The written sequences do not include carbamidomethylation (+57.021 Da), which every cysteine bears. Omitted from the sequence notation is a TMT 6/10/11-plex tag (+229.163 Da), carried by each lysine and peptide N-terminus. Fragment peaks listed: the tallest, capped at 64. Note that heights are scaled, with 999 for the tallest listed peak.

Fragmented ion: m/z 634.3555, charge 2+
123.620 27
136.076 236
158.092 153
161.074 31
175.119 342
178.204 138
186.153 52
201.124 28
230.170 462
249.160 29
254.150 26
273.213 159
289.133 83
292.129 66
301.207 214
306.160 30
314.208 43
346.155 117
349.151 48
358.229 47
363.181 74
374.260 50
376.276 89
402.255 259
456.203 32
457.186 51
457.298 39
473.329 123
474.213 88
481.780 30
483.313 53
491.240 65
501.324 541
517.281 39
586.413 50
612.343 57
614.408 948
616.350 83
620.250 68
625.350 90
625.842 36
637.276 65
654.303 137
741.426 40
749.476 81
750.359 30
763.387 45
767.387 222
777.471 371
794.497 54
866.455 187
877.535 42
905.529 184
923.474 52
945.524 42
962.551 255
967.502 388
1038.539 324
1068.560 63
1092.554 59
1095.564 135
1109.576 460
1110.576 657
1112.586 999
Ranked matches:
1) ATVLYQGMR [99%]
Modified residues: only the fixed ones
Formula: C53[13C]4H95N14[15N]O15S
Precursor mass error: +0.6 ppm
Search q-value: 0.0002
Annotation: b4 = 614.41; b3 = 501.32; whole tag = 230.17; y8 = 967.50; b5 = 777.47; y1 = 175.12; b2 = 402.26; b7 = 962.55; immonium Y = 136.08; y6 = 767.39; b1 = 301.21; y7 = 866.46; b6 = 905.53; a1 = 273.21; y1-NH3 = 158.09; y5 = 654.30; a3 = 473.33; y3-NH3 = 346.16; parent-H2O^2 = 625.35; y4-NH3 = 474.21; y2-NH3 = 289.13; a5 = 749.48; y3 = 363.18; internal YQ = 292.13; y5-NH3 = 637.28; y4 = 491.24; b3-H2O = 483.31; a2 = 374.26; a4 = 586.41; internal YQG = 349.15; internal TVL = 314.21; a6 = 877.54; b7-NH3 = 945.52; parent-NH3^2 = 625.84; y6-NH3 = 750.36; y2 = 306.16; internal TV = 201.12

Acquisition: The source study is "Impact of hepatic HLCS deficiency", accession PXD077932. The biological source of the sample is Mus musculus. Conditions of this sample: run type: fraction series; material: liver; genotype: Hlcs floxed; time: 24 h fasted; tmt mix: eGFP-injected control and iCre-injected Hlcs liver knockout; fraction: 7. Digested with trypsin. Instrument used: Orbitrap Fusion Lumos. Fragmentation used: HCD.